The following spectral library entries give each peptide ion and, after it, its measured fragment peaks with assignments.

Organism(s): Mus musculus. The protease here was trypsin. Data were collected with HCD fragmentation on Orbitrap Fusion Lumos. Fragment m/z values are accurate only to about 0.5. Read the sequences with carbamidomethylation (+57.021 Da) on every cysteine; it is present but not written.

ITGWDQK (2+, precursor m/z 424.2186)
(110.09) 214; (120.10) 158; (129.11) 523 y1-H2O; (130.12) 210;
(142.09) 233; (147.08) 231 y1; (159.08) 211 imm(W); (169.18) 107;
(175.14) 249; (187.14) 643 a2; (197.16) 137 b2-H2O; (201.08) 125;
(215.14) 247 b2; (240.16) 136; (244.12) 212 a3; (257.10) 250 y2-H2O;
(258.14) 328 y2-NH3; (275.18) 350 y2; (303.37) 131; (312.20) 126;
(345.15) 131; (359.10) 152; (373.21) 109; (390.16) 241 y3;
(406.17) 189; (412.27) 164; (415.47) 117 precursor-H2O 2+; (460.21) 125;
(465.37) 135; (489.23) 120; (547.27) 298; (548.26) 136;
(576.36) 169 y4; (588.29) 107; (597.24) 123; (633.26) 860 y5;
(634.32) 401 y5 13C; (710.32) 139; (734.29) 999 y6; (735.26) 507 y6 13C
Match probability: 99%